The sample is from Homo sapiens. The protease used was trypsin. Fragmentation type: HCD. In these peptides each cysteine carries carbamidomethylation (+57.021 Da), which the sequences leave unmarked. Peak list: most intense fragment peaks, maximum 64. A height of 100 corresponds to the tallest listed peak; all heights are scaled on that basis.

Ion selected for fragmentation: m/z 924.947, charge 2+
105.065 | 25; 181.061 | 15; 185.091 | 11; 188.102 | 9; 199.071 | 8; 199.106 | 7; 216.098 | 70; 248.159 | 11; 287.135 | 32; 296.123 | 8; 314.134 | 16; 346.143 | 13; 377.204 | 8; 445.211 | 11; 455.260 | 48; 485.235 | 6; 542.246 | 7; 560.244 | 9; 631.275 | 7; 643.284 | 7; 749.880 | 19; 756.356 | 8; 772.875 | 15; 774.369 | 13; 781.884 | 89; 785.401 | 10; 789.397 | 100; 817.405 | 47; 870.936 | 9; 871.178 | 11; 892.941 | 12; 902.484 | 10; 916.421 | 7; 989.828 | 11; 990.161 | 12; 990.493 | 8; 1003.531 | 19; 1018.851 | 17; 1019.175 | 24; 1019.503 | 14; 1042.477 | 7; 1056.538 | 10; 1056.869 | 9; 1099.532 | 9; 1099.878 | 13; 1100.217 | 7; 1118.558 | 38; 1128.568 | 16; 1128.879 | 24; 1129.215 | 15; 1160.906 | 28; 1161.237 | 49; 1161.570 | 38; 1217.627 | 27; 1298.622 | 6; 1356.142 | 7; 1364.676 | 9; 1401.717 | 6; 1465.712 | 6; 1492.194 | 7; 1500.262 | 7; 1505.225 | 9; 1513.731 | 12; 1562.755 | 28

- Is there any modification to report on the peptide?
  Yes. To report: oxidation on M6.

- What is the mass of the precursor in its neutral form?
  1847.879 Da, from (m/z − 1.00728) × 2.

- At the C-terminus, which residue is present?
  Residue: lysine (K).

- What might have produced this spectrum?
  SQAPTM(+15.99)VDTIPSEVETK 99%

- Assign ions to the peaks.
  248.159	y2
377.204	y3
789.397	y7
902.484	y8
1003.531	y9
1118.558	y10
1217.627	y11
1465.712	y13
1562.755	y14
781.884	y14^2
817.405	y15^2
216.098	b2
287.135	b3
485.235	b5
1401.717	y13-CH4SO
749.880	y14-CH4SO^2
772.875	y14-H2O^2
785.401	y15-CH4SO^2
199.071	b2-NH3
188.102	a2
185.091	internal-PS
199.106	internal-PT
296.123	internal-PSE-H2O
314.134	internal-PSE
346.143	internal-PTM(+15.99)
445.211	internal-PTM(+15.99)V
542.246	internal-PSEVE

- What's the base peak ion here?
  m/z 789.397, ion y7, the last 7 residues (PSEVETK), charge 1+.